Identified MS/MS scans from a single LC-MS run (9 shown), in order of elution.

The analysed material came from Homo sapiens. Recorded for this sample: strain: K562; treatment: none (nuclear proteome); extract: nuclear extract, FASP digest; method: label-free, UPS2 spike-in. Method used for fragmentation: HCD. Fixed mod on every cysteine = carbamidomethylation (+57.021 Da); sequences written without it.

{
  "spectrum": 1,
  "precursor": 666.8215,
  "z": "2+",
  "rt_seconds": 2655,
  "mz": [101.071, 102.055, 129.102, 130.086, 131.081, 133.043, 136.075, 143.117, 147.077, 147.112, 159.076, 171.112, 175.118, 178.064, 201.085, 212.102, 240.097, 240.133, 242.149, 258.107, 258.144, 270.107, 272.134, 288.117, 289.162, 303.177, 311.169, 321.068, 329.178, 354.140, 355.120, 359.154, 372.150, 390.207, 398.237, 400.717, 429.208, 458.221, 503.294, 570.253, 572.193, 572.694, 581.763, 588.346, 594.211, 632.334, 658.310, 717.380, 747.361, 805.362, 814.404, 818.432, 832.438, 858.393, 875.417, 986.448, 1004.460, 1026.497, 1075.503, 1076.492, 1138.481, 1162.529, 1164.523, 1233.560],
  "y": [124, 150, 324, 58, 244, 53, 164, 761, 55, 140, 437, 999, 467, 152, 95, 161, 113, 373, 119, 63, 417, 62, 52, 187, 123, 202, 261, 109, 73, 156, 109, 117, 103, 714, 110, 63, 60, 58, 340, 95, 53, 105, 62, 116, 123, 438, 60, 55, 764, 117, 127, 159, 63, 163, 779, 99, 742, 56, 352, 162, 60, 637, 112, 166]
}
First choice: VASAEQDELSQR
Chance of being right: 99%
Labelled peaks:
mz,ion
171.112,b2
875.417,y7
747.361,y6
143.117,a2
1004.460,y8
390.207,y3
1162.529,y10
175.118,y1
632.334,y5
159.076,int(AS)
258.144,b3
240.133,b3-18
1075.503,y9
503.294,y4
311.169,b4-18
131.081,int(AS-28)
303.177,y2
288.117,int(SAE)
1233.560,y11
858.393,y7-17
102.055,E immonium
101.071,Q immonium
359.154,int(ASAE)
240.097,int(EQ-18)
986.448,y8-18
201.085,int(AE)
329.178,b4
258.107,int(EQ)
581.763,y10(2+)
270.107,int(SAE-18)
658.310,parent-17(2+)
429.208,y7-18(2+)
458.221,b5

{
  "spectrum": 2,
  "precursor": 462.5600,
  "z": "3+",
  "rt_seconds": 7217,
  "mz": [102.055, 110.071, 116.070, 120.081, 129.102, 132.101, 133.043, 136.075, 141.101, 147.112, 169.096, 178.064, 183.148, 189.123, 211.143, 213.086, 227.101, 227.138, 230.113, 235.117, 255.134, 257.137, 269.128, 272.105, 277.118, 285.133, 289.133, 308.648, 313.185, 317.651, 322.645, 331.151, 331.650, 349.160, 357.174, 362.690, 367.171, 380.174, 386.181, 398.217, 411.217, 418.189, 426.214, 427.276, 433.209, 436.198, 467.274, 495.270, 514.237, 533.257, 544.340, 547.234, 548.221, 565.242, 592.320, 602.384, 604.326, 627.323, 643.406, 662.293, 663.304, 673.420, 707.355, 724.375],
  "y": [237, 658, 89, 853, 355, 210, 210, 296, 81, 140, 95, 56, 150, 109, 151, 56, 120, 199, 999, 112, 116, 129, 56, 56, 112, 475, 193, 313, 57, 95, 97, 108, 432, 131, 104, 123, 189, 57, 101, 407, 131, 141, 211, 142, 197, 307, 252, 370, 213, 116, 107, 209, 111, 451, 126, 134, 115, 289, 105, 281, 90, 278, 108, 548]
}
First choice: CKFEPPLFHPN
Chance of being right: 99%
Labelled peaks:
mz,ion
230.113,y2
120.081,F immonium
110.071,H immonium
724.375,y6
285.133,int(FH)
565.242,b4
331.650,b5(2+)
398.217,int(LFH)
495.270,int(PLFH)
436.198,b3
627.323,y5
662.293,b5
102.055,E immonium
514.237,y4
133.043,a1
547.234,b4-18
289.133,b2
367.171,y3
211.143,int(PL)
183.148,int(PL-28)
418.189,b3-18
349.160,y3-18
411.217,y7(2+)
257.137,int(FH-28)
592.320,int(PPLFH)
362.690,y6(2+)
227.101,int(EP)
277.118,int(FE)
235.117,int(HP)
548.221,b4-17
707.355,y6-17
322.645,b5-18(2+)
380.174,b6(2+)
213.086,y2-17
272.105,b2-17

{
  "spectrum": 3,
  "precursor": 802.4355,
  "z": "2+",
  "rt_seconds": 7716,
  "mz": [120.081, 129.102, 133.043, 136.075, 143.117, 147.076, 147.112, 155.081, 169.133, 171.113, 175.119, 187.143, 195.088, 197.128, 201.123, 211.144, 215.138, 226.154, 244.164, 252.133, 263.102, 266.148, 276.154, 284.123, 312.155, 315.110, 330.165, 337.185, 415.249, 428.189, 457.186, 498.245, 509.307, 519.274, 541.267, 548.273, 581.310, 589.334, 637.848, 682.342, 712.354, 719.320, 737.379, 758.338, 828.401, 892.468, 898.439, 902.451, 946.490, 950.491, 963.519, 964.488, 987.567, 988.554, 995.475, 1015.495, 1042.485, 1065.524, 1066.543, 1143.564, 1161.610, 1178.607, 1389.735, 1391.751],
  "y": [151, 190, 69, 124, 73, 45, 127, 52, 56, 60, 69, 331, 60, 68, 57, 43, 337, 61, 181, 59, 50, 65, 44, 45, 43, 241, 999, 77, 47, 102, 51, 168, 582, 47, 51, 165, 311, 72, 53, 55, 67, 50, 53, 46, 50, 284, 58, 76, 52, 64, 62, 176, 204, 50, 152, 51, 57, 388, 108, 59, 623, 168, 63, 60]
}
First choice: TLDLPTAPLYKDEK
Chance of being right: 99%
Labelled peaks:
mz,ion
330.165,b3
1161.610,y10
215.138,b2
187.143,a2
581.310,y10(2+)
892.468,y7
129.102,y1-18
147.112,y1
136.075,Y immonium
197.128,b2-18
1389.735,y12
963.519,y8
682.342,y5
637.848,y11(2+)
946.490,y8-17
519.274,y4
276.154,y2
312.155,b3-18
211.144,int(LP)

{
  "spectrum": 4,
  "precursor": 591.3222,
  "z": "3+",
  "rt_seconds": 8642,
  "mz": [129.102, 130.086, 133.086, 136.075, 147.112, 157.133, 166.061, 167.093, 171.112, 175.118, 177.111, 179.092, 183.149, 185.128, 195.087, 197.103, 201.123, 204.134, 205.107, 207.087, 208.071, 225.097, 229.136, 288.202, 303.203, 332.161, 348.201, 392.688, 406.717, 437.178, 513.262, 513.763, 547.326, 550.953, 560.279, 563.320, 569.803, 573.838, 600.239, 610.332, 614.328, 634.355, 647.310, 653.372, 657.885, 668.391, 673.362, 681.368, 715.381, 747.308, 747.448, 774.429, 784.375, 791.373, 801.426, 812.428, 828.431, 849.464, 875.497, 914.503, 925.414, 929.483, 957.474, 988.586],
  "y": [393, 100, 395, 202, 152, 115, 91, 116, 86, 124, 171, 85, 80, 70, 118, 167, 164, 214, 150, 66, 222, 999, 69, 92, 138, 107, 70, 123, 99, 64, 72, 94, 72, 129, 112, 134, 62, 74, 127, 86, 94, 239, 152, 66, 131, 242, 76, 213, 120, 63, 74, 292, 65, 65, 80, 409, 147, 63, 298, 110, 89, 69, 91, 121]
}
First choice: SHPDPLHLGALPYAVGK
Chance of being right: 99%
Labelled peaks:
mz,ion
225.097,b2
129.102,y1-18
875.497,y9
774.429,y15(2+)
668.391,y13(2+)
634.355,y6
204.134,y2
136.075,Y immonium
197.103,a2
147.112,y1
647.310,b6
303.203,y3
563.320,y11(2+)
392.688,b7(2+)
988.586,y10
157.133,int(AL-28)
560.279,int(PDPLH)
332.161,int(PYA)
130.086,y1-17
171.112,int(LG)
673.362,int(PDPLHL)
747.448,y7
513.262,b10(2+)
185.128,int(AL)
348.201,int(PLH)
207.087,b2-18
784.375,b7
437.178,b4
569.803,b11(2+)

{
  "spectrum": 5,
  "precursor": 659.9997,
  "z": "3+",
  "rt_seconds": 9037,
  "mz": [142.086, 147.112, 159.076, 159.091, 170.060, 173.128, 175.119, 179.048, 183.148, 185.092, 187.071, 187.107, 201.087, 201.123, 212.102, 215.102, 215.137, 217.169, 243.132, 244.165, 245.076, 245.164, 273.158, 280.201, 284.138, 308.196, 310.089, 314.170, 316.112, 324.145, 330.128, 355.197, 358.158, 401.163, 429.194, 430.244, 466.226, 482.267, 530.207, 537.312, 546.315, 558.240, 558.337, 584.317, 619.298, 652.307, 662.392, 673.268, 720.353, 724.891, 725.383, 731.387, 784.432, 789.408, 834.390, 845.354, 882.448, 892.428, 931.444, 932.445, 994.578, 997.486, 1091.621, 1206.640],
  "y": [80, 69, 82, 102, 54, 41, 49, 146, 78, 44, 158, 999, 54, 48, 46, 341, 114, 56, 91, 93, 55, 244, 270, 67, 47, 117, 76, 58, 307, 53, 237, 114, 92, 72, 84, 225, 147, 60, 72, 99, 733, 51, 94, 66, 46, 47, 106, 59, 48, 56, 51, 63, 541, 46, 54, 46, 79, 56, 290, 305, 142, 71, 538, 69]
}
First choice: DVDAEIEDPPIPEKPWK
Chance of being right: 99%
Labelled peaks:
mz,ion
187.107,a2
546.315,y9(2+)
784.432,y6
1091.621,y9
215.102,b2
316.112,int(DAE)
330.128,b3
430.244,y3
187.071,int(DA)
308.196,int(PPI)
355.197,int(PEK)
215.137,int(EI-28)
159.091,W immonium
537.312,y9-18(2+)
558.337,y4
358.158,int(IED)
243.132,int(EI)
429.194,int(DAEI)
159.076,int(DA-28)
882.448,y15(2+)
530.207,b5
401.163,b4
147.112,y1
1206.640,y10
314.170,int(AEI)
724.891,y12(2+)
245.076,int(ED)
201.087,int(AE)
284.138,int(PW)
789.408,y13(2+)

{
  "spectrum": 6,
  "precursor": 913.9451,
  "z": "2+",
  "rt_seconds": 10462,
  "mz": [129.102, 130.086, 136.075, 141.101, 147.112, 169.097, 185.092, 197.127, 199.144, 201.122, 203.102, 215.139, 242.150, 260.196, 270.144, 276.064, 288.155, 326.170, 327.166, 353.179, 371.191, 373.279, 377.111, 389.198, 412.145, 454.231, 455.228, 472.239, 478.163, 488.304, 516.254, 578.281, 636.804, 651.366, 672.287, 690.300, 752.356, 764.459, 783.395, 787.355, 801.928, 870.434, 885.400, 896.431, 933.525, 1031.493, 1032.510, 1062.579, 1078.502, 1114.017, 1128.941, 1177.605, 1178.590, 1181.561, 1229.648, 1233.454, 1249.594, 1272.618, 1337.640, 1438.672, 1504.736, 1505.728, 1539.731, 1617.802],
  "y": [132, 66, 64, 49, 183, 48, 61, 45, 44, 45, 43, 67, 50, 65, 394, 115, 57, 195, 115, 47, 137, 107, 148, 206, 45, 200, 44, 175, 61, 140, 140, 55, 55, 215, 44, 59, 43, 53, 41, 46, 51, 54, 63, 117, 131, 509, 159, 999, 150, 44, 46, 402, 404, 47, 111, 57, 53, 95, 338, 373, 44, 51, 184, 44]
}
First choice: SSLTTCDPSNIYDLIK
Chance of being right: 99%
Labelled peaks:
mz,ion
1062.579,y9
1177.605,y10
270.144,b3-18
1438.672,y12
1337.640,y11
651.366,y5
389.198,b4
1539.731,y13
147.112,y1
472.239,b5-18
377.111,int(TCD)
488.304,y4
371.191,b4-18
129.102,y1-18
276.064,int(CD)
373.279,y3
215.139,int(LT)
130.086,y1-17
260.196,y2
136.075,Y immonium
185.092,int(PS)
288.155,b3
870.434,y15(2+)
764.459,y6
197.127,int(LT-18)
201.122,int(SL)
203.102,int(TT)

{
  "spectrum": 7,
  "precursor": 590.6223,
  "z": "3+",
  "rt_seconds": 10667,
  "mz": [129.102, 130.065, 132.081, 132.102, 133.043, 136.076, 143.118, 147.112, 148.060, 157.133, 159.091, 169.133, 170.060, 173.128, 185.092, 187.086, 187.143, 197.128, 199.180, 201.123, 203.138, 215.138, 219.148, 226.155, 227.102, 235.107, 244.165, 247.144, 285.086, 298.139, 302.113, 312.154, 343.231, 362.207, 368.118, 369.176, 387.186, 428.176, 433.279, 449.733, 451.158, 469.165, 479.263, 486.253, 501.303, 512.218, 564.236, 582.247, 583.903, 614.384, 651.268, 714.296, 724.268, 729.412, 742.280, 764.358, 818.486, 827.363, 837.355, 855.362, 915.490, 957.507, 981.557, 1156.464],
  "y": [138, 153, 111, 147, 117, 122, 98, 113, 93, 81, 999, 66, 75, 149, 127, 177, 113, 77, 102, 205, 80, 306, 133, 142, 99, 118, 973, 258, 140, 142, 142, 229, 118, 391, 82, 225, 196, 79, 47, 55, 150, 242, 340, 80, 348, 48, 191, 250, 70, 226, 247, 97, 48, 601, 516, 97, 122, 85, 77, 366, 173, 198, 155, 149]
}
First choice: DDHTICLWDISAVPK
Chance of being right: 99%
Labelled peaks:
mz,ion
159.091,W immonium
244.165,y2
729.412,y7
742.280,b6
855.362,b7
501.303,y5
215.138,int(TI)
582.247,b5
469.165,b4
614.384,y6
201.123,int(IS)
387.186,int(DISA)
564.236,b5-18
915.490,y8
451.158,b4-18
173.128,int(IS-28)
1156.464,b9
226.155,y2-18
302.113,int(WD)
129.102,y1-18
343.231,y3
133.043,C(cam) immonium
187.143,int(TI-28)
147.112,y1
827.363,a7
368.118,b3
837.355,b7-18
197.128,int(VP)
169.133,int(VP-28)
449.733,y8-17(2+)
512.218,b8-18(2+)
724.268,b6-18

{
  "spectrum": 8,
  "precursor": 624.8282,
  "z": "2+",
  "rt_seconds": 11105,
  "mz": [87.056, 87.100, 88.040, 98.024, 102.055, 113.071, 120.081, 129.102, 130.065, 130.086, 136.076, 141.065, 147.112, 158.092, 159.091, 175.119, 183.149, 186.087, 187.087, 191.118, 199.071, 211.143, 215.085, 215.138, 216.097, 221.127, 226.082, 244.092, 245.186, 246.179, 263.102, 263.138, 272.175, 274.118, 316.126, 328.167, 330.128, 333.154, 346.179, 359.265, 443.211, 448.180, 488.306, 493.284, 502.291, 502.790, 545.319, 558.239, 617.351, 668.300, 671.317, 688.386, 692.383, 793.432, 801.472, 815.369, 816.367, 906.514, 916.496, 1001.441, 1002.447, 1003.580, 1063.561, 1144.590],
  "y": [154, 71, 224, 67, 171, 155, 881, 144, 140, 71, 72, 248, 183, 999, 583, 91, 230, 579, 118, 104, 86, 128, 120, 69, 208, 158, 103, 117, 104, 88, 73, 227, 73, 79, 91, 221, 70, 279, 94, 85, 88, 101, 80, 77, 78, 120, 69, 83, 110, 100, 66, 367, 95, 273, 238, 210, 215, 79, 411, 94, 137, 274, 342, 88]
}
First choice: NAFDIAEELVK
Chance of being right: 99%
Labelled peaks:
mz,ion
158.092,a2
120.081,F immonium
186.087,b2
916.496,y8
688.386,y6
1063.561,y9
333.154,b3
801.472,y7
88.040,D immonium
147.112,y1
102.055,E immonium
87.056,a1
129.102,y1-18
617.351,y5
448.180,b4
316.126,b3-17
246.179,y2
443.211,int(IAEE)
359.265,y3
488.306,y4
263.102,int(FD)
130.086,y1-17
330.128,int(AEE)

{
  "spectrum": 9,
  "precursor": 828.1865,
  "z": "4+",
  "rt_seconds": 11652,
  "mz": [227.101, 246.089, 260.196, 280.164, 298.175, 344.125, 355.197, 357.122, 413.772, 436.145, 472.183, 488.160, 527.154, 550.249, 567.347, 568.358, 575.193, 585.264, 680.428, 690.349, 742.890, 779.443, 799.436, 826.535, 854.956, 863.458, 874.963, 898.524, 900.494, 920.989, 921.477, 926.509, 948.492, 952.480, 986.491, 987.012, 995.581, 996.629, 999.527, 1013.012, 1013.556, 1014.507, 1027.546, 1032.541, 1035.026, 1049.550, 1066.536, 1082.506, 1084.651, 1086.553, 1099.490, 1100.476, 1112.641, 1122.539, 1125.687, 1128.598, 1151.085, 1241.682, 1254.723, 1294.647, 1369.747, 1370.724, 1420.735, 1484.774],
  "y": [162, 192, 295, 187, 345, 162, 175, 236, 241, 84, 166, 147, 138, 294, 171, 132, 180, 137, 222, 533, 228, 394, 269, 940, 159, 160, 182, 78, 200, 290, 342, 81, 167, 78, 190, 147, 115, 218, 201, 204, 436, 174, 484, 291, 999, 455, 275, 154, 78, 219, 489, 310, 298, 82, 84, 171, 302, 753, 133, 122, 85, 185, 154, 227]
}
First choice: LTTFPRPVTVEPMDQLDDEEGLPEKLVIK
Chance of being right: 99%
Labelled peaks:
mz,ion
1035.026,y18(2+)
826.535,y7
1241.682,b11
690.349,y18(3+)
1013.556,b9
298.175,b3-18
1112.641,b10
260.196,y2
1032.541,y27(3+)
920.989,y16(2+)
799.436,y14(2+)
413.772,y7(2+)
742.890,y13(2+)
1484.774,y13
680.428,int(PEKLVI)
996.629,y9
986.491,y17(2+)
355.197,int(PEK)
567.347,int(PEKLV)
472.183,int(PMDQ)
344.125,int(PMD)
227.101,int(EP)
863.458,y15(2+)
854.956,y15-17(2+)
585.264,int(PMDQL)
1254.723,y11
1369.747,y12
1125.687,y10
1084.651,a10